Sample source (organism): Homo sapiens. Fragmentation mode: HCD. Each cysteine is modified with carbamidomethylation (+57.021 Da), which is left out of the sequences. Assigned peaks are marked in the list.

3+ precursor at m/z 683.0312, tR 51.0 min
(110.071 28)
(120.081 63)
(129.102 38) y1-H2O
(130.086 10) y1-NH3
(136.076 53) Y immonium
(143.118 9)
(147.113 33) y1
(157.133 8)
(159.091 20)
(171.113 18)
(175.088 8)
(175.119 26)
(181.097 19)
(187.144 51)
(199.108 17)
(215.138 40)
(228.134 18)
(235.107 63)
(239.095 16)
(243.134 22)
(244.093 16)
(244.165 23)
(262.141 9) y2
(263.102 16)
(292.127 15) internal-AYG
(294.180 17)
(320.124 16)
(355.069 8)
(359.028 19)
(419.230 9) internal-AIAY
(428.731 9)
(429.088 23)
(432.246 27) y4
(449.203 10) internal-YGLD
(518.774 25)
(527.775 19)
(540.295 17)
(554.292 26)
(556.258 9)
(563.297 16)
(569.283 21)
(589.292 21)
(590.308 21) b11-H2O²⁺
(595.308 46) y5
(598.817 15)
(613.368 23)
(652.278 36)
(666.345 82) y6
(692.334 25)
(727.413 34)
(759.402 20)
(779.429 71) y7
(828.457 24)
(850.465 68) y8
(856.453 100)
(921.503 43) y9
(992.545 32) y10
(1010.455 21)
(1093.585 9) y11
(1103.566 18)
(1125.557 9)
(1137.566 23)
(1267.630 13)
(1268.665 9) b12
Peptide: VMRIIN[Deamidated]EPTAAAIAYGLDK
Estimated confidence: 0.95
Chemical formula: C91H151N23O28S | Theoretical neutral mass: 2046.0820 Da | Mass error: -5.0 ppm | Backbone bonds with an ion: 10 of 18 | Protein: Endoplasmic reticulum chaperone BiP (HSPA5, P11021) | Position in protein: 195-213 | Observed mass: 2046.072 Da | Order not fixed by the main ion series: V1-P8, G16-L17